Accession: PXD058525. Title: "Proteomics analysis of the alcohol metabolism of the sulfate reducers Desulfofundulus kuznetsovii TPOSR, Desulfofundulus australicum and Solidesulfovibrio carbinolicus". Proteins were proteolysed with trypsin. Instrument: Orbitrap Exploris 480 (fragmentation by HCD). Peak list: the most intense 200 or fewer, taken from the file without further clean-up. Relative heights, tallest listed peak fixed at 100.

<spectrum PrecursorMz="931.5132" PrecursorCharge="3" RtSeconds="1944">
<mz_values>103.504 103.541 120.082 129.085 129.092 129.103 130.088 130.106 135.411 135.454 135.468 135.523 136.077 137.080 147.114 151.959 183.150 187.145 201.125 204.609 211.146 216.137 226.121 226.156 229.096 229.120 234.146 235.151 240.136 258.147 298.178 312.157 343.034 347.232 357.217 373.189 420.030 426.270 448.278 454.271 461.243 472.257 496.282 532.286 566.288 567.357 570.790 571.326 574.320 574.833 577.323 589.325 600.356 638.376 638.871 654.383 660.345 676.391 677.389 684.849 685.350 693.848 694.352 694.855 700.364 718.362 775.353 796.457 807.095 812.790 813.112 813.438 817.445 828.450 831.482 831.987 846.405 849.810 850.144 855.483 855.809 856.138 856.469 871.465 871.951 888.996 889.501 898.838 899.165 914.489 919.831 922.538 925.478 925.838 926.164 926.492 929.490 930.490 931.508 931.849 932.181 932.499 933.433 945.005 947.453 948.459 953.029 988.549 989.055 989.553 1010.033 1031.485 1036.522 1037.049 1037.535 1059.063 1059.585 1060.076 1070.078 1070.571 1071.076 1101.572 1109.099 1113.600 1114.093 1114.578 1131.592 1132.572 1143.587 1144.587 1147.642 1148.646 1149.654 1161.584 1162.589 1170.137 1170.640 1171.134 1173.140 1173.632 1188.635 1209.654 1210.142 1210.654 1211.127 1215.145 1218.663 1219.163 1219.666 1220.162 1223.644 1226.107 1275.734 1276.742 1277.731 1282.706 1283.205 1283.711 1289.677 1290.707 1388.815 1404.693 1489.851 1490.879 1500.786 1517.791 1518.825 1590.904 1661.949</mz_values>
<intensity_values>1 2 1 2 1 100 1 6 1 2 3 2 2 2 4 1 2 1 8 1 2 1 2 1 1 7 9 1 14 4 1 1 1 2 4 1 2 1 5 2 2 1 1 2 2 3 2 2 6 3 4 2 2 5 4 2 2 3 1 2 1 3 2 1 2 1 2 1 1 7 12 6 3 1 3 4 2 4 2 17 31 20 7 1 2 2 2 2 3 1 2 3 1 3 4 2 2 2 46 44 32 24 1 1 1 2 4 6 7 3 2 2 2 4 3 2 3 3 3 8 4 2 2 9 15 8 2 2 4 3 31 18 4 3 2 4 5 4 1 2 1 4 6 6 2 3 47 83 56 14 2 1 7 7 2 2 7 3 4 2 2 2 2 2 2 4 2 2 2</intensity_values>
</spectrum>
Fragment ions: 147.11 (y1 +K); 234.15 (y2 +S); 347.23 (y3 +I); 448.28 (y4 +T); 577.32 (y5 +E); 676.39 (y6 +V); 922.54 (y8 +FV); 1147.64 (y10 +PQ); 574.32 (y10++); 1275.73 (y11 +K); 638.38 (y11++); 1388.82 (y12 +I); 1489.85 (y13 +T); 1590.90 (y14 +T); 1661.95 (y15 +A); 831.48 (y15++); 889.00 (y16++ +D); 953.03 (y17++ +Q); 988.55 (y18++ +A); 1070.08 (y19++ +Y); 1113.60 (y20++ +S); 1170.14 (y21++ +L); 1218.66 (y22++ +P); 1282.71 (y23++ +K); 229.12 (b2 +VE); 357.22 (b3 +K); 454.27 (b4 +P); 567.36 (b5 +L); 654.38 (b6 +S); 817.45 (b7 +Y); 1131.59 (b10 +AQD); 566.29 (b10++); 1404.69 (b13 +ATT); 1517.79 (b14 +I); 1059.06 (b19++); 1173.14 (b21++ +VE); 1223.64 (b22++ +T); 129.10 (y1-H2O); 216.14 (y2-H2O); 1209.65 (y22-H2O++); 871.47 (b8-NH3); 693.85 (b13-H2O++); 1500.79 (b14-NH3); 1215.15 (b22-NH3++); 201.13 (a2); 426.27 (a4); 925.84 (prec-NH3+++); 931.51 (prec+++); 298.18 (int PLS); 373.19 (int PQF); 461.24 (int PLSY); 472.26 (int PQFV); 571.33 (int PQFVV); 120.08 (imm F); 136.08 (imm Y); 130.11 (y1-H2O 13C); 235.15 (y2 13C); 677.39 (y6 13C); 694.35 (b13-H2O++ 13C); 694.86 (b13-H2O++ 13C2); 831.99 (y15++ 13C); 889.50 (y16++ 13C); 926.16 (prec-NH3+++ 13C); 926.49 (prec-NH3+++ 13C2); 931.85 (prec+++ 13C); 932.18 (prec+++ 13C2); 989.06 (y18++ 13C); 989.55 (y18++ 13C2); 1070.57 (y19++ 13C); 1071.08 (y19++ 13C2); 1114.09 (y20++ 13C); 1148.65 (y10 13C); 1149.65 (y10 13C2); 1170.64 (y21++ 13C); 1171.13 (y21++ 13C2); 1173.63 (b21++ 13C); 1219.16 (y22++ 13C); 1219.67 (y22++ 13C2); 1220.16 (y22++ 13C3); 1276.74 (y11 13C); 1283.21 (y23++ 13C); 1283.71 (y23++ 13C2)
Top candidate: VEKPLSYAQDATTIKPQFVVETISK
Confidence in the match: 0.99
PTMs: none | Calculated mass: 2791.5008 Da | Share of listed intensity explained: 71% | Bonds covered: 21 of 24 | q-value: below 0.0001 | Residues the ladder does not order: V1-E2, P16-Q17, F18-V19